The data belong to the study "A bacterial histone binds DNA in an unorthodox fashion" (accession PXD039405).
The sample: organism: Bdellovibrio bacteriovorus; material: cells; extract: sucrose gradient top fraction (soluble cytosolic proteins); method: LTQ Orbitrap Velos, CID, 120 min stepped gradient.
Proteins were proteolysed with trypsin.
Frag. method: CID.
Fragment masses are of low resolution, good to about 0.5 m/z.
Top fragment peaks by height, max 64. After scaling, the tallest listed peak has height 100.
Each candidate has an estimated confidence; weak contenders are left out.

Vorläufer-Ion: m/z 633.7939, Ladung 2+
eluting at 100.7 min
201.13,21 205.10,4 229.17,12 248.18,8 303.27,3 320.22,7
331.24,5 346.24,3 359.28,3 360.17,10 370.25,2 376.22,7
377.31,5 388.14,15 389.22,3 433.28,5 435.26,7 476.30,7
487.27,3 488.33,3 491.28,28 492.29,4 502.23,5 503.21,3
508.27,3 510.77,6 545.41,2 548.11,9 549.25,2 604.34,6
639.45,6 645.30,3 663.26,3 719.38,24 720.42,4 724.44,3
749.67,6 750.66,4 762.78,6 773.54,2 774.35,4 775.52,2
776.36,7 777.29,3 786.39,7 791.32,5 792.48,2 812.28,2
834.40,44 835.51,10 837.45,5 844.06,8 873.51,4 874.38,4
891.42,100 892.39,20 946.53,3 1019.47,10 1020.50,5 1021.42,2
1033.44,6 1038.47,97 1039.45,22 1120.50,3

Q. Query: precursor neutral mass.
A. Using (m/z − 1.00728) × 2, the mass is 1265.573 Da.

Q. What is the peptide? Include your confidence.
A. DIFGDDINETK, probability 0.99

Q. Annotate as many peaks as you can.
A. 248.18 is y2; 491.28 is y4; 604.34 is y5; 719.38 is y6; 834.40 is y7; 891.42 is y8; 1038.47 is y9; 229.17 is b2; 376.22 is b3; 433.28 is b4; 548.11 is b5; 663.26 is b6; 776.36 is b7; 1019.47 is b9; 1120.50 is b10; 874.38 is y8-NH3; 645.30 is b6-H2O; 201.13 is a2; 360.17 is y3-NH3 or y6++; 492.29 is y4 13C; 549.25 is b5 13C; 720.42 is y6 13C; 777.29 is b7 13C; 835.51 is y7 13C; 892.39 is y8 13C; 1039.45 is y9 13C

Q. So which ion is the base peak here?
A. It is y8 at m/z 891.42: the last 8 residues (GDDINETK), charge 1+.